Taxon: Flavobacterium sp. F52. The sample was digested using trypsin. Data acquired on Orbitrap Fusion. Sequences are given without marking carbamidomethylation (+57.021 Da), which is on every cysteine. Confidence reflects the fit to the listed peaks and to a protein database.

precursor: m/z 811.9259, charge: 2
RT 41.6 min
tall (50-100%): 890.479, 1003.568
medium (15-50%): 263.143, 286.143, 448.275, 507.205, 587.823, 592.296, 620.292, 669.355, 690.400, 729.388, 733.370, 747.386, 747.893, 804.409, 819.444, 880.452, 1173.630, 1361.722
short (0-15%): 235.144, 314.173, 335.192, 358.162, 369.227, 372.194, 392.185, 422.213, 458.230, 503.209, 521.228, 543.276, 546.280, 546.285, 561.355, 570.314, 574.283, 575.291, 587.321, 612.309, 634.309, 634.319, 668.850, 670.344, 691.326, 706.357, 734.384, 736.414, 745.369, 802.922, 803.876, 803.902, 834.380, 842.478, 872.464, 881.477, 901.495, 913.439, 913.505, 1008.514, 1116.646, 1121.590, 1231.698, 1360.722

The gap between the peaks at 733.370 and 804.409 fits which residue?
The gap comes to 71.039. The residue that fits is alanine (A), residue mass 71.037.

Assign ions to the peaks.
235.144 = a2; 263.143 = b2; 335.192 = y3; 358.162 = int. EDL; 392.185 = b3; 448.275 = y4; 507.205 = b4; 561.355 = y5; 592.296 = a5; 620.292 = b5; 690.400 = y6; 733.370 = b6; 802.922 = parent-H2O 2+; 804.409 = b7; 819.444 = y7; 872.464 = y8-H2O; 890.479 = y8; 1003.568 = y9; 1116.646 = y10; 1231.698 = y11; 1360.722 = y12

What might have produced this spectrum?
{"YVEDLLAEEIITSK": "99%"}
Likely interfering peptide: MPGAFIQPNFEFVK (2+), giving 669.355 = y5; 745.369 = b7; 880.452 = y7; 1008.514 = y8; 1121.590 = y9